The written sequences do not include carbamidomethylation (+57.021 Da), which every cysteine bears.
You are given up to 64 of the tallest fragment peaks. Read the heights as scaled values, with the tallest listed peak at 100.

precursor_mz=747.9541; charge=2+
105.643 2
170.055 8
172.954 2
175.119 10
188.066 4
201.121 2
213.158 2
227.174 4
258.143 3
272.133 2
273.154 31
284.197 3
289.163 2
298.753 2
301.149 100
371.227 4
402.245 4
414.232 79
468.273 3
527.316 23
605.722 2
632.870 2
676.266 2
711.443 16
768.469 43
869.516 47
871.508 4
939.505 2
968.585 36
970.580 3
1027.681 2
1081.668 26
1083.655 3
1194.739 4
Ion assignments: [(175.119, "y1 +R"), (289.163, "y2 +N"), (402.245, "y3 +L"), (711.443, "y6 +PLV"), (768.469, "y7 +G"), (869.516, "y8 +T"), (968.585, "y9 +V"), (1081.668, "y10 +L"), (188.066, "b2 +[+43.0058]-SG"), (301.149, "b3 +L"), (414.232, "b4 +L"), (527.316, "b5 +L"), (272.133, "y2-NH3"), (170.055, "b2-H2O"), (273.154, "a3"), (201.121, "internal VT"), (213.158, "internal LV"), (227.174, "internal LL"), (258.143, "internal VTG"), (284.197, "internal GLL"), (371.227, "internal LVTG")]
Peptide: [+43.0058]-SGLLLVTGPLVLNR, probability 99%
Modified residues: carbamylation on the N-terminus | Chemical formula: C67H119N19O19 | Cleavages seen: 10 of 13 | Protein match: Large ribosomal subunit protein eL6 (RPL6, Q02878)

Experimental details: Source organism: Homo sapiens. Experimental condition: material: lung tissue; clinical group: lung squamous cell carcinoma tumor; method: label-free LC-MS/MS, Q Exactive, basic reversed-phase fractionation; fraction: bRPLC fraction 10. Note that fragmentation was by HCD.